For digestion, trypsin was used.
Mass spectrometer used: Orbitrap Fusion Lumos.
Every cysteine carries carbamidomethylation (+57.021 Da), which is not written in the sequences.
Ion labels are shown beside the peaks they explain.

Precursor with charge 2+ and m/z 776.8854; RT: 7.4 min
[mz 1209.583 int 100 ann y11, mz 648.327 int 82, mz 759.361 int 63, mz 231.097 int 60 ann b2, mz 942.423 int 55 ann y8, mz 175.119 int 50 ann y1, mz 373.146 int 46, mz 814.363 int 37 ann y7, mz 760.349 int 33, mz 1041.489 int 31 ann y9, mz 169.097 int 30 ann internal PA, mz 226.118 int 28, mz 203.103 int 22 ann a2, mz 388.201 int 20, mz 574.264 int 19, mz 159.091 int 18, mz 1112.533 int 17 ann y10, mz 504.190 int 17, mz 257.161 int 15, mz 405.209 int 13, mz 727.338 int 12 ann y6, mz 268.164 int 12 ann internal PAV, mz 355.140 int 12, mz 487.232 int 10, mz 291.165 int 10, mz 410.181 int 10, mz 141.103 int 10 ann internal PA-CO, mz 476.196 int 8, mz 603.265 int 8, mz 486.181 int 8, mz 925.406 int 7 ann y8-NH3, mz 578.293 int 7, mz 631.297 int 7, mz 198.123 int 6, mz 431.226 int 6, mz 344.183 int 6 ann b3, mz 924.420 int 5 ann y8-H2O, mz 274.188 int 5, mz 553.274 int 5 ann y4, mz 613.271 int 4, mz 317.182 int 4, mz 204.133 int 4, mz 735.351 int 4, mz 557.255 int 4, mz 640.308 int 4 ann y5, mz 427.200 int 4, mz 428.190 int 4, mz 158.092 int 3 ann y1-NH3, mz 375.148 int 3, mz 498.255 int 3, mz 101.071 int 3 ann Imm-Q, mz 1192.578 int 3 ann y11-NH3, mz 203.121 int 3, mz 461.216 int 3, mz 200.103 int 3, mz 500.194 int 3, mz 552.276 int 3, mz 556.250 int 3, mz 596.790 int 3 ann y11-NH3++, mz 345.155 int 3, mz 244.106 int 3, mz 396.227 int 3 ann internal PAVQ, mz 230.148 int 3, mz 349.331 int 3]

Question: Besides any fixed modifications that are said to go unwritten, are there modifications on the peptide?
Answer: Negative.

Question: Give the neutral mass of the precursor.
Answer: In daltons, 1551.756, from (m/z − 1.00728) × 2.

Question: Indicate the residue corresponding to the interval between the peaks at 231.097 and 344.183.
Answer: With a residue mass of 113.084, leucine or isoleucine (L/I) matches the gap of 113.086.

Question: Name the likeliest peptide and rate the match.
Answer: TEIPAVQSSSYSQR
Estimated confidence: confident, 99%
Alternatives: nothing close

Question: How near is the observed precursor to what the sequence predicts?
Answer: Calculation gives m/z 776.8837, hence an error of +2.2 ppm.